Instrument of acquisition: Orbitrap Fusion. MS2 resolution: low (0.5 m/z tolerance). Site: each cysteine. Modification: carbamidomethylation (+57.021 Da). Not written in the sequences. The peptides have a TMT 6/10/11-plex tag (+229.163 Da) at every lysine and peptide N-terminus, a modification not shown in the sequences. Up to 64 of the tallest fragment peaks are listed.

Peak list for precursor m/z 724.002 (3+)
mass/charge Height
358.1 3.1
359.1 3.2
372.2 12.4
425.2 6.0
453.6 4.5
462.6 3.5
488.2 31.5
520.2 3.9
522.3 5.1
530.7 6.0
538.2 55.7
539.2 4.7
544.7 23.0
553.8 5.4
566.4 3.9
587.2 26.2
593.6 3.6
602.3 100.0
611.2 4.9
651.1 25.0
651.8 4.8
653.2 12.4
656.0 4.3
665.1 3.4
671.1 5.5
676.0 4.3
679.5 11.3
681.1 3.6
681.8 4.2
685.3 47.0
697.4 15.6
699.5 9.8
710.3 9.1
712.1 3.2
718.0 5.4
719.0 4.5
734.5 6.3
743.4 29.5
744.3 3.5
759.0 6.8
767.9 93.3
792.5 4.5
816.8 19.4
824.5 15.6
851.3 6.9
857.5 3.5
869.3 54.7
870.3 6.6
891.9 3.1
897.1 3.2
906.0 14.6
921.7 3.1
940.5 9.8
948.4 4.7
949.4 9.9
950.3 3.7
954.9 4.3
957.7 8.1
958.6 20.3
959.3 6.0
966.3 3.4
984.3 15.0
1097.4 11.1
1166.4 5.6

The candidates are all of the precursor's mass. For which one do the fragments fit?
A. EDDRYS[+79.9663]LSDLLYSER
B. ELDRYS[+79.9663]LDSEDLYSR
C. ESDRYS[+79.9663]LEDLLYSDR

B
b and y ion matches: 4 for A, 18 for B and 6 for C.

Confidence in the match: 99%
Assigned peaks:
425.2,y_3
538.2,y_4
653.2,y_5
869.3,y_7
984.3,y_8
1097.4,y_9
792.5,y_12 2+
359.1,b_1
587.2,b_3
743.4,b_4
372.2,b_4 2+
651.1,b_8 2+
816.8,b_11 2+
954.9,b_13 2+
520.2,y_4-H2O
851.3,y_7-H2O
1166.4,y_10-H3PO4
857.5,y_14-H3PO4 2+
488.2,b_6-H3PO4 2+
544.7,b_7-H3PO4 2+
602.3,b_8-H3PO4 2+
710.3,b_10-H3PO4 2+
767.9,b_11-H3PO4 2+
824.5,b_12-H3PO4 2+
906.0,b_13-H3PO4 2+
949.4,b_14-H3PO4 2+
539.2,y_4 iso1
744.3,b_4 iso1
870.3,y_7 iso1